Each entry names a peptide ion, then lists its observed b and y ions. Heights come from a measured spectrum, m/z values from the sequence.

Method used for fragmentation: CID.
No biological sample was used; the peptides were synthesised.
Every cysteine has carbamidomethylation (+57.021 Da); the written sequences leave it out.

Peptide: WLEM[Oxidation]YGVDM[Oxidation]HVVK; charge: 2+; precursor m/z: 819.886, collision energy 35
246.181; 0.09 (y2),
300.171; 0.16 (b2),
345.250; 0.08 (y3),
422.223; 0.03 (y7^2+),
429.213; 0.20 (b3),
482.309; 0.18 (y4),
532.266; 0.05 (y9^2+),
576.249; 0.17 (b4),
605.783; 0.07 (y10^2+),
629.344; 0.64 (y5),
647.765; 0.10 (b10^2+),
670.305; 0.47 (y11^2+),
697.299; 0.17 (b11^2+),
739.312; 0.39 (b5),
744.371; 0.83 (y6),
746.834; 0.26 (b12^2+),
796.333; 0.18 (b6),
843.439; 0.14 (y7),
895.402; 0.17 (b7),
900.461; 1.00 (y8),
1010.429; 0.22 (b8),
1063.524; 0.67 (y9),
1157.464; 0.07 (b9),
1210.559; 0.34 (y10),
1294.523; 0.09 (b10),
1339.602; 0.20 (y11),
1393.592; 0.19 (b11),
1452.686; 0.02 (y12),
1492.660; 0.17 (b12)

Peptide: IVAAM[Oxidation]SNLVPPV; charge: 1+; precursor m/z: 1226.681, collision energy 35
355.234; 0.01 (b4),
411.260; 0.01 (y4),
502.269; 0.01 (b5),
524.344; 0.01 (y5),
589.301; 0.01 (b6),
638.387; 0.01 (y6),
703.344; 0.05 (b7),
725.419; 0.01 (y7),
816.428; 0.12 (b8),
872.455; 0.01 (y8),
915.497; 1.00 (b9),
943.492; 0.01 (y9),
1012.550; 0.01 (b10),
1014.529; 0.01 (y10),
1109.602; 0.01 (b11)

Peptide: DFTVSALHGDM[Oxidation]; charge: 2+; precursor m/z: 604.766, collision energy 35
263.103; 0.13 (b2),
281.080; 0.01 (y2),
330.145; 0.01 (y6^2+),
338.102; 0.04 (y3),
364.150; 0.18 (b3),
373.661; 0.01 (y7^2+),
423.195; 0.02 (y8^2+),
436.219; 0.02 (b8^2+),
463.219; 0.12 (b4),
464.730; 0.15 (b9^2+),
473.719; 0.20 (y9^2+),
475.161; 0.23 (y4),
522.243; 0.04 (b10^2+),
547.253; 0.08 (y10^2+),
550.251; 0.08 (b5),
588.245; 0.23 (y5),
621.288; 0.05 (b6),
659.282; 0.20 (y6),
734.372; 0.10 (b7),
746.314; 1.00 (y7),
845.382; 0.31 (y8),
871.431; 0.11 (b8),
928.452; 0.03 (b9),
946.430; 0.38 (y9),
1043.479; 0.12 (b10),
1093.498; 0.01 (y10)

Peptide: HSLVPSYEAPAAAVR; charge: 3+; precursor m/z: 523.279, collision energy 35
173.116; 0.01 (y3^2+),
175.119; 0.01 (y1),
219.129; 0.01 (b4^2+),
225.098; 0.01 (b2),
244.153; 0.01 (y5^2+),
267.655; 0.01 (b5^2+),
274.187; 0.02 (y2),
292.679; 0.30 (y6^2+),
311.171; 0.01 (b6^2+),
328.198; 0.09 (y7^2+),
338.182; 0.01 (b3),
345.224; 0.04 (y3),
392.703; 0.04 (b7^2+),
392.719; 0.04 (y8^2+),
416.262; 0.06 (y4),
437.251; 0.12 (b4),
457.224; 0.30 (b8^2+),
474.251; 0.03 (y9^2+),
487.299; 0.06 (y5),
492.743; 1.00 (b9^2+),
517.767; 0.01 (y10^2+),
534.303; 0.01 (b5),
541.269; 0.03 (b10^2+),
566.293; 0.02 (y11^2+),
576.788; 0.04 (b11^2+),
584.352; 0.78 (y6),
612.306; 0.07 (b12^2+),
615.828; 0.01 (y12^2+),
621.336; 0.03 (b6),
647.825; 0.05 (b13^2+),
655.389; 0.11 (y7),
672.370; 0.01 (y13^2+),
697.359; 0.03 (b14^2+),
784.399; 0.08 (b7),
784.431; 0.08 (y8),
913.441; 0.12 (b8),
984.479; 0.11 (b9),
1034.526; 0.01 (y10),
1131.579; 0.01 (y11)

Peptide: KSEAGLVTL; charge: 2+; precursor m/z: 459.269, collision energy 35
132.102; 0.05 (y1),
216.134; 0.02 (b2),
233.150; 0.69 (y2),
237.121; 0.01 (b5^2+),
332.218; 0.23 (y3),
343.198; 0.03 (b7^2+),
345.177; 0.04 (b3),
393.721; 0.47 (b8^2+),
416.214; 0.08 (b4),
445.302; 0.04 (y4),
473.235; 0.03 (b5),
502.324; 0.04 (y5),
573.361; 0.03 (y6),
586.320; 0.36 (b6),
685.388; 1.00 (b7),
702.403; 0.01 (y7),
786.436; 0.58 (b8),
789.435; 0.01 (y8)

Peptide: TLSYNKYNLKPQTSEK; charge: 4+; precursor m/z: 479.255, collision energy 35
147.113; 0.01 (y1),
215.139; 0.05 (b2),
232.621; 0.01 (y4^2+),
273.152; 0.01 (y7^3+),
276.155; 0.01 (y2),
302.171; 0.01 (b3),
310.847; 0.01 (y8^3+),
345.177; 0.01 (y6^2+),
348.861; 0.01 (y9^3+),
354.190; 0.01 (b6^2+),
363.187; 0.01 (y3),
403.215; 0.01 (y10^3+),
409.224; 0.01 (b10^3+),
409.224; 0.01 (y7^2+),
435.721; 0.01 (b7^2+),
441.575; 0.01 (b11^3+),
445.914; 0.01 (y11^3+),
464.235; 0.02 (y4),
465.234; 0.01 (b4),
465.766; 0.01 (y8^2+),
483.928; 0.01 (y12^3+),
484.261; 0.01 (b12^3+),
492.743; 0.01 (b8^2+),
522.788; 0.01 (y9^2+),
538.282; 0.03 (y13^3+),
546.954; 0.01 (b14^3+),
549.285; 0.01 (b9^2+),
567.293; 1.00 (y14^3+),
579.277; 0.01 (b5),
592.294; 0.01 (y5),
604.320; 0.01 (y10^2+),
604.988; 0.02 (y15^3+),
661.859; 0.01 (b11^2+),
668.367; 0.01 (y11^2+),
689.346; 0.01 (y6),
707.372; 0.01 (b6),
725.388; 0.01 (y12^2+),
725.888; 0.01 (b12^2+),
817.441; 0.01 (y7),
819.928; 0.01 (b14^2+),
870.436; 0.01 (b7),
884.449; 0.01 (b15^2+)

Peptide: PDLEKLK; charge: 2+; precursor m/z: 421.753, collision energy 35
147.113; 0.07 (y1),
213.087; 0.59 (b2),
259.171; 0.01 (y4^2+),
260.197; 0.10 (y2),
292.158; 0.01 (b5^2+),
315.713; 0.02 (y5^2+),
326.171; 0.15 (b3),
348.700; 0.02 (b6^2+),
373.226; 0.05 (y6^2+),
388.292; 0.18 (y3),
455.214; 0.18 (b4),
517.334; 0.28 (y4),
583.309; 0.14 (b5),
630.419; 1.00 (y5),
696.393; 0.29 (b6),
745.445; 0.59 (y6)